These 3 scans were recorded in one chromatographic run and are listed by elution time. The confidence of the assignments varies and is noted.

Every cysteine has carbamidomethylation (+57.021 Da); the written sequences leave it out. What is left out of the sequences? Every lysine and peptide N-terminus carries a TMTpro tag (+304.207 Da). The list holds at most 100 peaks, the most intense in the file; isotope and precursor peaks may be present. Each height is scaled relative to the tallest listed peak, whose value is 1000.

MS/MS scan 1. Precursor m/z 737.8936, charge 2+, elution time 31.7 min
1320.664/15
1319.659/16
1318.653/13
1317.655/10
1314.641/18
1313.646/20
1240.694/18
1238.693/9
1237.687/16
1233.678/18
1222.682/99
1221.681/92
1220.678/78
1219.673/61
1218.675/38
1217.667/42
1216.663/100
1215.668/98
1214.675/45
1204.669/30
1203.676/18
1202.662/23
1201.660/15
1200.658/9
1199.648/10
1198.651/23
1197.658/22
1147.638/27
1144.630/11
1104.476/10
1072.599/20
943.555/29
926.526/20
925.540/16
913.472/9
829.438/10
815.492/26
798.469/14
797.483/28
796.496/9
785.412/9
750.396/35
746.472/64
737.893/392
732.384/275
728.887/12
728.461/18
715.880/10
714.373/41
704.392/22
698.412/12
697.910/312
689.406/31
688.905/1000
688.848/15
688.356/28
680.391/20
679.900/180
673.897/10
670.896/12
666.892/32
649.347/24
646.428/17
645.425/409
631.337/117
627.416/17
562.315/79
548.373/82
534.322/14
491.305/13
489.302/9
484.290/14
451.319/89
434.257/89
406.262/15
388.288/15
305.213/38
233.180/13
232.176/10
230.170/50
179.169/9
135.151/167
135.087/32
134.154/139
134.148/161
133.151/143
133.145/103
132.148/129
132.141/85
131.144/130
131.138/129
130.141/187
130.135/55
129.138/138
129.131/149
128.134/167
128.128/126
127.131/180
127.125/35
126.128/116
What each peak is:
  126.128 reporter
  127.125 reporter
  127.131 reporter
  128.128 reporter
  128.134 reporter
  129.131 reporter
  129.138 reporter
  130.135 reporter
  130.141 reporter
  131.138 reporter
  131.144 reporter
  132.141 reporter
  132.148 reporter
  133.145 reporter
  133.151 reporter
  134.148 reporter
  134.154 reporter
  135.151 reporter
  305.213 intact tag
  406.262 a1+
  434.257 b1+
  451.319 y1+
  534.322 a2+
  548.373 y2+
  562.315 b2+
  627.416 y3-H2O+
  631.337 b3-H2O+
  645.425 y3+
  646.428 y3+ isotope
  649.347 b3+
  688.905 p-H3PO4++
  689.406 p-H3PO4++ isotope
  728.461 y4-H3PO4+
  728.887 p-H2O++
  732.384 b4-H3PO4+
  737.893 p++
  815.492 y5-H3PO4+
  829.438 b5-H3PO4+
  913.472 y5+
  943.555 y6-H3PO4+
Plausible peptides:
- EQST(+79.97)PPK: 55%
- EQS(+79.97)TPPK: 40%
Same sequence; the site is what is uncertain.

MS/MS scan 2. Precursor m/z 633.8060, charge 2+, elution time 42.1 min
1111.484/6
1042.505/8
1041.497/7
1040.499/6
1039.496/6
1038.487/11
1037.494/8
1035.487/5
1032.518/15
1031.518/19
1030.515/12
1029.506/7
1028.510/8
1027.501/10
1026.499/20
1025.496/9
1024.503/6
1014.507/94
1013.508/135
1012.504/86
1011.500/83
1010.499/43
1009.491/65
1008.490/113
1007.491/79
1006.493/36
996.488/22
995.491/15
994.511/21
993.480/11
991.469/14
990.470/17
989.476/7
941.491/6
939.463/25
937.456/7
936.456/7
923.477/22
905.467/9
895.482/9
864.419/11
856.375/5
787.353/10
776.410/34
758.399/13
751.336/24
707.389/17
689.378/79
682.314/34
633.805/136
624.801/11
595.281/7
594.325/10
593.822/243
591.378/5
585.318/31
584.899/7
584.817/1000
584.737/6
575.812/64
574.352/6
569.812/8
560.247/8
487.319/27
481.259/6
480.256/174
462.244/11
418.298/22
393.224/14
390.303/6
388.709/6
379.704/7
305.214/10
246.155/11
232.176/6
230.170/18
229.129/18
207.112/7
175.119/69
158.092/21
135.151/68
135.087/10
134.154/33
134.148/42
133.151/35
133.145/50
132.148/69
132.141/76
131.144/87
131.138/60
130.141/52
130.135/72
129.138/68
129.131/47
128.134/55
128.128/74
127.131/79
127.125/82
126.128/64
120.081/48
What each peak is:
  120.081 Imm-F
  126.128 reporter
  127.125 reporter
  127.131 reporter
  128.128 reporter
  128.134 reporter
  129.131 reporter
  129.138 reporter
  130.135 reporter
  130.141 reporter
  131.138 reporter
  131.144 reporter
  132.141 reporter
  132.148 reporter
  133.145 reporter
  133.151 reporter
  134.148 reporter
  134.154 reporter
  135.151 reporter
  158.092 y1-NH3+
  175.119 y1+
  229.129 y2-NH3+
  246.155 y2+
  305.214 intact tag
  390.303 a1+
  393.224 y3+
  418.298 b1+
  462.244 y4-H2O+
  480.256 y4+
  481.259 y4+ isotope
  487.319 b2-H3PO4+
  574.352 b3-H3PO4+
  584.817 p-H3PO4++
  585.318 p-H3PO4++ isotope
  595.281 y5+
  624.801 p-H2O++
  633.805 p++
  682.314 y6+
  689.378 b4-H3PO4+
  751.336 y7-H3PO4+
  776.410 b5-H3PO4+
  787.353 b4+
  856.375 b5-H2O+
  923.477 b6-H3PO4+
  994.511 b7-H3PO4+
Plausible peptides:
- LS(+79.97)SDSFAR: 98%

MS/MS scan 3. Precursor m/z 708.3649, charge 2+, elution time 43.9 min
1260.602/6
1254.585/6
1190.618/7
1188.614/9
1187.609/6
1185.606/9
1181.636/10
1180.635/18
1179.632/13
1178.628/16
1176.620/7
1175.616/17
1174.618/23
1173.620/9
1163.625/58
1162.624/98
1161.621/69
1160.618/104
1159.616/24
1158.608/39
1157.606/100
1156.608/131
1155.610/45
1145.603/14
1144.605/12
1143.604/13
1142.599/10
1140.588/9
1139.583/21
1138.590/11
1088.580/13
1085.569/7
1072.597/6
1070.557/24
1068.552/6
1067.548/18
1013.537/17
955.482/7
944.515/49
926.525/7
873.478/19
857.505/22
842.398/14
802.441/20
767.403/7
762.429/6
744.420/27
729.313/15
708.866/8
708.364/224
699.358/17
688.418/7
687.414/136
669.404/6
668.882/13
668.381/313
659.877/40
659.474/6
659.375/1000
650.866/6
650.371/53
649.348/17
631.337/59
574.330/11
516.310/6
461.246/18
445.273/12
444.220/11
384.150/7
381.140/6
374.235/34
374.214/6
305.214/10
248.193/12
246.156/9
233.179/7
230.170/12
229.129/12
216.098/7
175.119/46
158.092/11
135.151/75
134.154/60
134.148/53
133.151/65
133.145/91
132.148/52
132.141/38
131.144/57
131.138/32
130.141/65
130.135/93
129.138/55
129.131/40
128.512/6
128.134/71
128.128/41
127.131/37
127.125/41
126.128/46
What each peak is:
  126.128 reporter
  127.125 reporter
  127.131 reporter
  128.128 reporter
  128.134 reporter
  129.131 reporter
  129.138 reporter
  130.135 reporter
  130.141 reporter
  131.138 reporter
  131.144 reporter
  132.141 reporter
  132.148 reporter
  133.145 reporter
  133.151 reporter
  134.148 reporter
  134.154 reporter
  135.151 reporter
  158.092 y1-NH3+
  175.119 y1+
  216.098 int. SQ
  229.129 y2-NH3+
  246.156 y2+
  305.214 intact tag
  374.214 y3+
  444.220 a1+
  445.273 b2-H3PO4+
  461.246 y4+
  516.310 b3-H3PO4+
  574.330 y5+
  631.337 b4-H3PO4+
  659.375 p-H3PO4++
  659.877 p-H3PO4++ isotope
  669.404 y6-H2O+
  687.414 y6+
  688.418 y6+ isotope
  699.358 p-H2O++
  708.364 p++
  708.866 p++ isotope
  729.313 b4+
  744.420 b5-H3PO4+
  802.441 y7+
  842.398 b5+
  857.505 b6-H3PO4+
  873.478 y8+
  944.515 y9+
  955.482 b6+
  1072.597 b8-H3PO4+
Plausible peptides:
- S(+79.97)AADLISQAR: 99%

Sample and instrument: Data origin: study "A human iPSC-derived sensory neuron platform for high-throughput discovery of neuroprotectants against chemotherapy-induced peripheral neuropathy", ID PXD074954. This sample is of Homo sapiens origin. SDS lysis, reduction/alkylation, methanol/chloroform precipitation, Lys-C/trypsin digestion, Fe-NTA phosphopeptide enrichment, TMTpro 18plex labelling, high-pH reversed-phase fractionation into 24 fractions, LC-MS/MS on Orbitrap Ascend. The digest was prepared with trypsin. Spectra were acquired by HCD fragmentation; the instrument was Orbitrap Ascend.